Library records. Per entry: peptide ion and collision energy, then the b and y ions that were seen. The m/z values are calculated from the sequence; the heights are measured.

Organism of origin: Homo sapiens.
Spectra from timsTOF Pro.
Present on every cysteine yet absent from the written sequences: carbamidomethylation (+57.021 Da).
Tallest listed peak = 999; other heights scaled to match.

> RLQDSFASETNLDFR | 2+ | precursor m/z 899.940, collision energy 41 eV
322.187 925 y2
513.278 999 b4
664.341 505 y5
747.378 599 b6
765.389 379 y6
1286.601 273 y11
1477.692 252 b13

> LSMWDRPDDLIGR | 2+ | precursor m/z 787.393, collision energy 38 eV
458.309 339 y4
518.243 415 b4
573.336 999 y5
785.415 462 y7
789.371 226 b6
1001.451 217 b8
1116.478 368 b9
1229.562 236 b10

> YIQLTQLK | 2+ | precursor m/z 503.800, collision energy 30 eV
260.197 632 y2
388.255 591 y3
405.213 826 b3
489.303 102 y4
518.297 897 b4
602.387 999 y5
619.345 408 b5
730.446 816 y6
843.530 683 y7

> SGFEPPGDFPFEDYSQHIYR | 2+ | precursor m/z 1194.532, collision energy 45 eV
292.129 999 b3
338.182 814 y2
451.266 314 y3
518.225 685 b5
588.325 371 y4
615.277 742 b6
787.326 171 b8
803.416 842 y6
934.394 342 b9
966.479 285 y7
1081.506 457 y8
1178.515 328 b11
1307.558 528 b12
1454.670 300 y11
1601.738 942 y12